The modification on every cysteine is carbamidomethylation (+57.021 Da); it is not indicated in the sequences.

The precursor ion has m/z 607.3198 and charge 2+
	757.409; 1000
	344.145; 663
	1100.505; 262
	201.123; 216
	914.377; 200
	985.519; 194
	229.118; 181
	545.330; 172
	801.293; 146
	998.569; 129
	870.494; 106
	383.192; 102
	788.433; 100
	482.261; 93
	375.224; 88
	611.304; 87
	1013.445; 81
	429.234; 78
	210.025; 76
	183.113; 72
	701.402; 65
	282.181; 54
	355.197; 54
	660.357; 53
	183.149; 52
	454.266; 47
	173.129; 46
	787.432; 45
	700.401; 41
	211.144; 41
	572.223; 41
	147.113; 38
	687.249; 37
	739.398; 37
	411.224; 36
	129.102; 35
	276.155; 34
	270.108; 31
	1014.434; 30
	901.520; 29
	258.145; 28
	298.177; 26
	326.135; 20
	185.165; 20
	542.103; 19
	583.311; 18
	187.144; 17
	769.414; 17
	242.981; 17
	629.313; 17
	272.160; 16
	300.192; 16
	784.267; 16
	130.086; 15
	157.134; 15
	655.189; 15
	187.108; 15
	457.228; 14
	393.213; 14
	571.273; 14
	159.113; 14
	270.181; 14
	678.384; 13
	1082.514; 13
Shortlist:
1. LDDLPDGLVEK, probability 99%
Molecular formula: C53H88N12O20 | Precursor error: +1.0 ppm | Protein: Twinarginine translocation pathway protein, putative (ACA1_068450, L8HFQ2) | Organism: Acanthamoeba castellanii | Stretches of unproven order: L1-D2, G7-L8
Assigned peaks:
	757.409; 1000 [y7]
	344.145; 663 [b3]
	1100.505; 262 [?]
	201.123; 216 [a2]
	914.377; 200 [?]
	985.519; 194 [y9]
	229.118; 181 [b2]
	545.330; 172 [y5]
	801.293; 146 [?]
	998.569; 129 [?]
	870.494; 106 [y8]
	383.192; 102 [internal-LPDG]
	788.433; 100 [?]
	482.261; 93 [internal-PDGLV]
	375.224; 88 [y3]
	611.304; 87 [internal-PDGLVE]
	1013.445; 81 [?]
	429.234; 78 [a4]
	210.025; 76 [?]
	183.113; 72 [?]
	701.402; 65 [?]
	282.181; 54 [?]
	355.197; 54 [?]
	660.357; 53 [y6]
	183.149; 52 [internal-LP-CO]
	454.266; 47 [?]
	173.129; 46 [?]
	787.432; 45 [?]
	700.401; 41 [?]
	211.144; 41 [internal-LP]
	572.223; 41 [?]
	147.113; 38 [y1]
	687.249; 37 [?]
	739.398; 37 [y7-H2O]
	411.224; 36 [?]
	129.102; 35 [y1-H2O]
	276.155; 34 [y2]
	270.108; 31 [internal-PDG]
	1014.434; 30 [?]
	901.520; 29 [?]
	258.145; 28 [y2-H2O]
	298.177; 26 [?]
	326.135; 20 [b3-H2O]
	185.165; 20 [?]
	542.103; 19 [?]
	583.311; 18 [?]
	187.144; 17 [?]
	769.414; 17 [?]
	242.981; 17 [?]
	629.313; 17 [?]
	272.160; 16 [?]
	300.192; 16 [?]
	784.267; 16 [?]
	130.086; 15 [y1-NH3]
	157.134; 15 [?]
	655.189; 15 [?]
	187.108; 15 [?]
	457.228; 14 [b4]
	393.213; 14 [?]
	571.273; 14 [?]
	159.113; 14 [?]
	270.181; 14 [internal-GLV]
	678.384; 13 [?]
	1082.514; 13 [?]

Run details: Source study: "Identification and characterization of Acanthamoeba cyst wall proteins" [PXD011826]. The sample was prepared from Acanthamoeba castellanii str. Neff. Cysts bead-beaten, cyst walls purified on Percoll gradient and membrane filtration, reduced, alkylated, trypsin or chymotrypsin digestion; C18 nanoUPLC, 2-40% ACN gradient 40 or 90 min, Q Exactive or Q Exactive HF, data-dependent. The sample: strain: Neff; material: purified mature cyst walls. Proteolysis was carried out with trypsin.